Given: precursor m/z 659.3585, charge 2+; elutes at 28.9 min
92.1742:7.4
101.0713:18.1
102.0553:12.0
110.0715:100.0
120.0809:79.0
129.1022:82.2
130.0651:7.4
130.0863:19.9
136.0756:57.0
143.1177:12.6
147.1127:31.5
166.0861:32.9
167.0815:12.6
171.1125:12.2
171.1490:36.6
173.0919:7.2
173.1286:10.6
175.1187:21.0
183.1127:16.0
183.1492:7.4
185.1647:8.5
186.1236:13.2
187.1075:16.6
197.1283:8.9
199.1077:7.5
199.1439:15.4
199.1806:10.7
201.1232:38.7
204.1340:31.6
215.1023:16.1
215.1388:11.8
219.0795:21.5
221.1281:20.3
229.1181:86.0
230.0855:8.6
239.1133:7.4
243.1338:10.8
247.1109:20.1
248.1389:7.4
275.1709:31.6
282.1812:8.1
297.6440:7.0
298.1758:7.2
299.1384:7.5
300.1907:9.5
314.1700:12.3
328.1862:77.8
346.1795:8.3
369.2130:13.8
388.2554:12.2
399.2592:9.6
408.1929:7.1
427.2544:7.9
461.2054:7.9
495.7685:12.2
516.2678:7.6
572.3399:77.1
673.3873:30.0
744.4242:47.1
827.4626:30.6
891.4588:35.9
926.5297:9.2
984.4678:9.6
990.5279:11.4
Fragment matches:
129.1022	y1-H2O
130.0863	y1-NH3
147.1127	y1
186.1236	y2-H2O
187.1075	y2-NH3
201.1232	a2
204.1340	y2
229.1181	b2
275.1709	y3
298.1758	internal-PSL
300.1907	a3
314.1700	internal-DVV
328.1862	b3
346.1795	internal-VVM[+15.9949]
369.2130	internal-PSLA
388.2554	y4
399.2592	a4
427.2544	b4
461.2054	internal-DVVM[+15.9949]
495.7685	y10(2+)
572.3399	y6
673.3873	y7
744.4242	y8
827.4626	y9-CH4SO
891.4588	y9
926.5297	y10-CH4SO
990.5279	y10
Candidate: IDVVM[+15.9949]ATPSLAGK - 99%
Mass error: +1.1 ppm; Share of listed intensity explained: 53%; Cleavages seen: 10 of 12; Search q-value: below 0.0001; Order not shown by the fragments: I1-D2, P8-S9

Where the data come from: Biological source: Aliivibrio salmonicida LFI1238. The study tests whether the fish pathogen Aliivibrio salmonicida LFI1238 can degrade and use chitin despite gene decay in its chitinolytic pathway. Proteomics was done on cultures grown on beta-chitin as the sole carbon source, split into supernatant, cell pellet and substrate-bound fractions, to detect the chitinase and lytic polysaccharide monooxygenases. Sample conditions: strain: LFI1238; medium: minimal medium with 1% beta-chitin as sole carbon source; time: mid-exponential phase. The digesting enzyme was trypsin. Instrument: Q Exactive (fragmentation by HCD).